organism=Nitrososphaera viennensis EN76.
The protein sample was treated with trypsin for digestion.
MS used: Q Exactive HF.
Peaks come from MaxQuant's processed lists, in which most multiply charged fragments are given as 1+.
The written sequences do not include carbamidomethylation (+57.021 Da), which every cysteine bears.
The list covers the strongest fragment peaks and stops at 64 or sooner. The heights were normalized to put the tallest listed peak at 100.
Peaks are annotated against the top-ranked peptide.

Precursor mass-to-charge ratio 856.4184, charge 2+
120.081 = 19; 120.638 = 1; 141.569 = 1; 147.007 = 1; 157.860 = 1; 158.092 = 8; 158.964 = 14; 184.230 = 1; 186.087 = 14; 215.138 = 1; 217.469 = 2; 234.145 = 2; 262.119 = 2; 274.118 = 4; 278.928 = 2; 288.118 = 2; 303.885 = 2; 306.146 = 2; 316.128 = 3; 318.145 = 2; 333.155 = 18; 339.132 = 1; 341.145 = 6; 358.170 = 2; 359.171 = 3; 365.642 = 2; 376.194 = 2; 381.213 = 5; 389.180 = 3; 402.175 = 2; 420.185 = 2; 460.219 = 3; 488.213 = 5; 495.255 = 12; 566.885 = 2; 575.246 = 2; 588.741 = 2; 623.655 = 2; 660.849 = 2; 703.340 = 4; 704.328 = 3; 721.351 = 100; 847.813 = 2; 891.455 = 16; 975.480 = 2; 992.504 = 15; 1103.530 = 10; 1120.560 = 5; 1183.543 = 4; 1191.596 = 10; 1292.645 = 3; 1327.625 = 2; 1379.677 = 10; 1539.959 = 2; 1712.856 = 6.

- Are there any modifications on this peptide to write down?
  No, nothing to report.

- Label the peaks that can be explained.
  * 234.145 = y2
* 381.213 = y3
* 495.255 = y4
* 721.351 = y6
* 891.455 = y8
* 992.504 = y9
* 1120.560 = y10
* 1191.596 = y11
* 1292.645 = y12
* 1379.677 = y13
* 186.087 = b2
* 333.155 = b3
* 420.185 = b4
* 703.340 = y6-18
* 704.328 = y6-17
* 975.480 = y9-17
* 1103.530 = y10-17
* 316.128 = b3-17
* 402.175 = b4-18
* 575.246 = b6-17
* 158.092 = a2
* 262.119 = NF internal
* 306.146 = AFS internal
* 341.145 = PEN internal
* 358.170 = AQTG internal
* 488.213 = PENF internal
* 120.081 = immonium F

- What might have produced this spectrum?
  NAFSTAQTGIPENFSK
How sure: confident, 99%

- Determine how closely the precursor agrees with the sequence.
  The m/z calculates to 856.4179, so the error is +0.5 ppm.

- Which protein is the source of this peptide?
  Beta propeller domain containing protein (NVIE_002220, A0A060HML7), residues 82 to 97.

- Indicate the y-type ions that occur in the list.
  y2, y3, y4, y6, y8, y9, y10, y11, y12 and y13.